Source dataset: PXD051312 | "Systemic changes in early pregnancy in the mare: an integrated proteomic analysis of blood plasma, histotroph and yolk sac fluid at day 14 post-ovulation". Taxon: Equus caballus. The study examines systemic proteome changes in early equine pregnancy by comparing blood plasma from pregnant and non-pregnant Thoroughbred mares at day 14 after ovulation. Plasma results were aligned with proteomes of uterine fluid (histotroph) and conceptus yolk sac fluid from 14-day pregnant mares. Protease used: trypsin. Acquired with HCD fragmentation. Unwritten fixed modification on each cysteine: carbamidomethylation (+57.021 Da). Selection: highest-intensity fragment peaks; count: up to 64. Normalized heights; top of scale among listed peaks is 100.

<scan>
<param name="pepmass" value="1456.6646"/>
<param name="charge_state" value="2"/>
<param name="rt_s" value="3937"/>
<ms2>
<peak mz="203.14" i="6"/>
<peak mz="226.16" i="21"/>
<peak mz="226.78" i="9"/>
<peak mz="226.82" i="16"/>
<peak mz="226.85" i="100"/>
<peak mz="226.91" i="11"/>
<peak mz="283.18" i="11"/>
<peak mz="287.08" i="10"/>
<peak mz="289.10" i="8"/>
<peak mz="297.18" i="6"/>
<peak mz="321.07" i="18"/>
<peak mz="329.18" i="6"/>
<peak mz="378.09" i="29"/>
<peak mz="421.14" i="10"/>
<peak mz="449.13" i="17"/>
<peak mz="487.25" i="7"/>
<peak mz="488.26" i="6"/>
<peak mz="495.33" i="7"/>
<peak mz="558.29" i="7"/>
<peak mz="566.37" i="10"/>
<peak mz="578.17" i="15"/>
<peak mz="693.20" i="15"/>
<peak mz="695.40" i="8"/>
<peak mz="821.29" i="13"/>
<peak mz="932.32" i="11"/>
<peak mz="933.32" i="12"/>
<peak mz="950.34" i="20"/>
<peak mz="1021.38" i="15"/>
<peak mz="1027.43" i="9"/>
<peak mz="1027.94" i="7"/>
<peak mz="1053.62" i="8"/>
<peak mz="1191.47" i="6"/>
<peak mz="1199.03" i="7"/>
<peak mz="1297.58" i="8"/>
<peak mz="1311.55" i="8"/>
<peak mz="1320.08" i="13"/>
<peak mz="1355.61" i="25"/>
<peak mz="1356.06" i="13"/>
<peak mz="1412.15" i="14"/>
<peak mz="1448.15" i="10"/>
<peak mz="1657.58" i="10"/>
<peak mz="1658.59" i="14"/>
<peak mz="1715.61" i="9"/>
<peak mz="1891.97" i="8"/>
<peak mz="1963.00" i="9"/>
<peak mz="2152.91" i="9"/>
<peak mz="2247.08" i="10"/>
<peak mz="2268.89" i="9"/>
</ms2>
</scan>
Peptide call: no reliable match